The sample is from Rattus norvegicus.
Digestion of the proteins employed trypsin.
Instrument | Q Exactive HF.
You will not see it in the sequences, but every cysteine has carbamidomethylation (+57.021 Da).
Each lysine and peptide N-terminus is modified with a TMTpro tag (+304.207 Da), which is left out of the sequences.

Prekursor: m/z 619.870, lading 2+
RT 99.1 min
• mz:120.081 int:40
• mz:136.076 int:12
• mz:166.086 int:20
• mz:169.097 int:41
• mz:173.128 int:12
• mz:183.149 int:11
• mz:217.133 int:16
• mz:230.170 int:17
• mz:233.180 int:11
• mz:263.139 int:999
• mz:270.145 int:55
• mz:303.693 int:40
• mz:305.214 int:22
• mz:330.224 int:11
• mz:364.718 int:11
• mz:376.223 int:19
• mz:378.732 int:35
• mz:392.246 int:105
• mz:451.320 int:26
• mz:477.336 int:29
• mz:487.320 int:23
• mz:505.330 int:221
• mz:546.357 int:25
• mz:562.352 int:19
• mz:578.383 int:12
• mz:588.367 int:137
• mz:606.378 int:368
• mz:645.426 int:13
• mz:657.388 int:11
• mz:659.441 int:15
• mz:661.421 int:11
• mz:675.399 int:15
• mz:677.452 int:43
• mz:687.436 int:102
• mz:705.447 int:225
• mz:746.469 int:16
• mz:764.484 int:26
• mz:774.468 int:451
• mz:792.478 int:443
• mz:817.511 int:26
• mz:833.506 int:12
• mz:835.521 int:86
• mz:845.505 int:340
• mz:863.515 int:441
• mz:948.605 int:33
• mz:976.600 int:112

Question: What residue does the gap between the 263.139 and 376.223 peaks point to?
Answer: The residue matching the gap of 113.084 is leucine or isoleucine (L/I), residue mass 113.084.

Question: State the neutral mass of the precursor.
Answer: 1237.725 Da, the result of (m/z minus 1.00728) times 2.

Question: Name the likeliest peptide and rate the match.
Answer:
- SITVSALPF: 0.99

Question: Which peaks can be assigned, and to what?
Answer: 120.08 imm F, 166.09 y(1), 263.14 y(2), 305.21 intact tag, 376.22 y(3), 392.25 b(1), 477.34 a(2), 487.32 b(2)-H2O, 505.33 b(2), 578.38 a(3), 588.37 b(3)-H2O, 606.38 b(3), 677.45 a(4), 687.44 b(4)-H2O, 705.45 b(4), 764.48 a(5), 774.47 b(5)-H2O, 792.48 b(5), 835.52 a(6), 845.51 b(6)-H2O, 863.52 b(6), 948.61 a(7), 976.60 b(7)